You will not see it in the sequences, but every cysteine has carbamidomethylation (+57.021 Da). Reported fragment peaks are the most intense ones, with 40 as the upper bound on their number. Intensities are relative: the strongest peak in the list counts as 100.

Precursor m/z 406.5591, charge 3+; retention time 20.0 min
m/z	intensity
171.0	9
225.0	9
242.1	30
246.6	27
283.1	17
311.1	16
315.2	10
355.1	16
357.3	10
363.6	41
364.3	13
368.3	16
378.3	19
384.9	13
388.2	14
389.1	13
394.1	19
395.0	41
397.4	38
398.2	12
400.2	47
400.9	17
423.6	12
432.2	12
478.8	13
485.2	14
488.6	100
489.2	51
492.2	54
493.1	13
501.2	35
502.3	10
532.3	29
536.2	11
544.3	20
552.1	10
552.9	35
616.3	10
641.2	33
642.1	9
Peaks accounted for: 225.0 (b2-NH3) | 242.1 (b2) | 246.6 (y4²⁺) | 355.1 (b3) | 363.6 (b6²⁺) | 368.3 (y6²⁺) | 395.0 (y3) | 488.6 (y8²⁺) | 492.2 (y4) | 493.1 (y4 iso1) | 552.9 (y9²⁺)
Possible sequences: {"IQLQKDPGYR": "99%"}
Modified residues: none
Calculated monoisotopic mass: 1216.6564 Da
Matched intensity: 42%
Bonds covered: 6 of 9
Neutral mass: 1216.655 Da
Termini: one end was not made by the enzyme

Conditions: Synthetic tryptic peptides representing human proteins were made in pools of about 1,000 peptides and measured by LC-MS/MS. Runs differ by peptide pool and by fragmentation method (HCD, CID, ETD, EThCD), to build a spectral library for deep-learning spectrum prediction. Acquisition details: instrument Orbitrap Fusion ETD, fragmentation CID. Expect fragment mass errors of up to 0.5 m/z. Source: synthetic peptides.